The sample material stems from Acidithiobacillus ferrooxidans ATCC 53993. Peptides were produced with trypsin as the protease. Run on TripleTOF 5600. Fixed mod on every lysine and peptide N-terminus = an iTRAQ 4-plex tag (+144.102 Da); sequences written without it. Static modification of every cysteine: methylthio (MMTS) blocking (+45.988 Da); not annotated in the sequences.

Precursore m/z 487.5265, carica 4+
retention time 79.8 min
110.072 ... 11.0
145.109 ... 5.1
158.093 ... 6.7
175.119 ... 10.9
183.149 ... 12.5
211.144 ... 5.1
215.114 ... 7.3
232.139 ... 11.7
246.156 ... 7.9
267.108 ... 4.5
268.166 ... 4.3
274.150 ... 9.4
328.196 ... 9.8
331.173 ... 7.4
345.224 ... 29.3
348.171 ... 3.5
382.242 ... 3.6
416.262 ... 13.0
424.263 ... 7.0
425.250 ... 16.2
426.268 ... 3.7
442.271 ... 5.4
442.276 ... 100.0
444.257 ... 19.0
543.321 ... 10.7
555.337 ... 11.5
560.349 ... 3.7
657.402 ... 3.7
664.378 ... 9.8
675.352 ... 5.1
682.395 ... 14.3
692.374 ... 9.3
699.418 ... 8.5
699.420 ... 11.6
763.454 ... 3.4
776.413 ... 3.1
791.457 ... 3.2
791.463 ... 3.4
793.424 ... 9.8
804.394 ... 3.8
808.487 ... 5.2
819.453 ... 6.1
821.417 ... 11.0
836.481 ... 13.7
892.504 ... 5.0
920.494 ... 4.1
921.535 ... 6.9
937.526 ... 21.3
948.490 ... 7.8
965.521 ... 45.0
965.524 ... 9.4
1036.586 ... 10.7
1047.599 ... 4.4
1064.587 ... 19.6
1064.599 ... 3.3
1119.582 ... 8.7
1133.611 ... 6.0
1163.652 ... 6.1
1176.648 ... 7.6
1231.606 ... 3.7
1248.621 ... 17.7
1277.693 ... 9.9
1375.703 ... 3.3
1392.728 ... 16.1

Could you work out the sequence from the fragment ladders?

The precursor at m/z 487.5265 with charge 4+ has a neutral mass of 1946.077 Da.

For the y series, read from the C-terminus and start from water plus a proton (19.018):
y1 175.119: +156.101 = R
y2 232.139: +57.020 = G
y3 345.224: +113.085 = L/I
y4 442.276: +97.052 = P
Gap from the last y ion to MH+: 1504.81 = an unassigned stretch

b-ion series, N-terminus onward, starting at 1.007 (a proton):
b1 274.150: +273.143 = E with the terminal +144.10
b2 331.173: +57.023 = G
b3 444.257: +113.084 = L/I
b4 543.321: +99.064 = V
b5 699.420: +156.099 = R
b6 836.481: +137.061 = H
b7 965.524: +129.043 = E
b8 1064.599: +99.075 = V
b9 1163.652: +99.053 = V
b10 1277.693: +114.041 = N
b11 1392.728: +115.035 = D

Across the two ladders, b 1392.728 to the complement of y 442.276: 113.09 = L/I

With a calculated mass of 1946.082 Da, EGIVRHEVVNDLPLGR is the matched peptide. The mass differences alone cannot distinguish L from I.

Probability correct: 99%
Explained peaks:
175.119,y(1) +R
232.139,y(2) +G
345.224,y(3) +L
442.276,y(4) +P
274.150,b(1) +E
331.173,b(2) +G
444.257,b(3) +I
543.321,b(4) +V
699.420,b(5) +R
836.481,b(6) +H
965.524,b(7) +E
1064.599,b(8) +V
1163.652,b(9) +V
1277.693,b(10) +N
1392.728,b(11) +D
158.093,y(1)-17
215.114,y(2)-17
328.196,y(3)-17
424.263,y(4)-18
425.250,y(4)-17
682.395,b(5)-17
819.453,b(6)-17
948.490,b(7)-17
1375.703,b(11)-17
793.424,b(13)-17^2+
246.156,a(1)
416.262,a(3)
808.487,a(6)
937.526,a(7)
183.149,internal LP-28
211.144,internal LP
267.108,internal HE
268.166,internal PLG
110.072,immonium H
145.109,tag ion